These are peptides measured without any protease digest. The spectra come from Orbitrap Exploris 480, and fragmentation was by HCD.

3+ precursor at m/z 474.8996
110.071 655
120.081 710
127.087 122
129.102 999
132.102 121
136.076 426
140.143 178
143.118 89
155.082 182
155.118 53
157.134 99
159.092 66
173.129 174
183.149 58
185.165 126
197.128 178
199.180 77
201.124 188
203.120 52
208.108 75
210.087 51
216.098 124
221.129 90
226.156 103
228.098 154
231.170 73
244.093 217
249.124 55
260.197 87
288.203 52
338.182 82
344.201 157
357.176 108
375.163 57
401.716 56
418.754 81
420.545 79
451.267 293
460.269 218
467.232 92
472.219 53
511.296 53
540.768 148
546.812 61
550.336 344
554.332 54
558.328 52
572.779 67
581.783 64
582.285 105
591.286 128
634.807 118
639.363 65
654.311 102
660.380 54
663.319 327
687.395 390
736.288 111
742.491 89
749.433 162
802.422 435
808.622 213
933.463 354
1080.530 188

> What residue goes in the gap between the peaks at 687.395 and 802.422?
Taking the difference yields 115.027, in agreement with aspartate (D), residue mass 115.027.

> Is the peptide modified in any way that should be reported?
No modification to report.

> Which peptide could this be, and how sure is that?
1. PGSTFMDHVLRY: 0.99

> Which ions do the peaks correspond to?
y2 338.182
y3 451.267
y4 550.336
y5 687.395
y5(2+) 344.201
y6 802.422
y6(2+) 401.716
y7 933.463
y7(2+) 467.232
y8 1080.530
y8(2+) 540.768
y10(2+) 634.807
y11(2+) 663.319
b2 155.082
y9-18(2+) 582.285
y11-18(2+) 654.311
b5-18 472.219
a2 127.087
int TF-28 221.129
int TF 249.124
imm(H) 110.071
imm(F) 120.081
imm(Y) 136.076

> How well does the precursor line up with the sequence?
Since the calculated m/z is 474.8993, the error works out to +0.6 ppm.

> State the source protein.
ATP-citrate synthase (ACLY, P53396, Homo sapiens), residues 693 to 704.